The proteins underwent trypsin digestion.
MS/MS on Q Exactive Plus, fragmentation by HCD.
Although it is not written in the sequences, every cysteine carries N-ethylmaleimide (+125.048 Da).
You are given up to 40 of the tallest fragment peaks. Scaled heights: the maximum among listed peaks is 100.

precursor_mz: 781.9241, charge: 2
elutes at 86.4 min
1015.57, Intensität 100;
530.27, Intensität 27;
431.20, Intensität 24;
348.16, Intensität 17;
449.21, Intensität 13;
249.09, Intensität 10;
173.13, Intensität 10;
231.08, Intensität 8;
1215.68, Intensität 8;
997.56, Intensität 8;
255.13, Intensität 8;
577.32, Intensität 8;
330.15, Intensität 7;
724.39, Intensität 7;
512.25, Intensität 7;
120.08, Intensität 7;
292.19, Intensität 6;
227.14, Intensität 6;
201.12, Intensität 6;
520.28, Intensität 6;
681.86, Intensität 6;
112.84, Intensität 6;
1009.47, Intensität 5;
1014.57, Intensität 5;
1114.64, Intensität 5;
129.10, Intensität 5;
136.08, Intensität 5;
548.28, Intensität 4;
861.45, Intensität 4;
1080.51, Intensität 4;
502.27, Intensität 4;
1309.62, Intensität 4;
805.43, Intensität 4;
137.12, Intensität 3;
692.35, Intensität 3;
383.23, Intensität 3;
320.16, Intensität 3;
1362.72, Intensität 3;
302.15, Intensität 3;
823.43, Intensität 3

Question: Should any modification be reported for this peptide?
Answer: Yes, it is modified: oxidation on M3 and a heavy SILAC label on K14.

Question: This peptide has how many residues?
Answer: Residue count: 14.

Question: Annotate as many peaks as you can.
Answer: y1-18 (137.12), a2 (173.13), b2 (201.12), int M[Oxidation]T-18 (231.08), int M[Oxidation]T (249.09), y2 (292.19), a3 (320.16), b3-18 (330.15), b3 (348.16), b4-18 (431.20), b4 (449.21), a5 (520.28), b5-18 (530.27), b5 (548.28), y5 (577.32), y12^2+ (681.86), y6 (692.35), y7 (805.43), y9-18 (997.56), y9 (1015.57), y10 (1114.64), y11 (1215.68), y12 (1362.72)

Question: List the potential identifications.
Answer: TVM[Oxidation]TVPIIDGIDHK[Label:13C(6)15N(2)] [confident]

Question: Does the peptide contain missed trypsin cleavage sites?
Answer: It has none.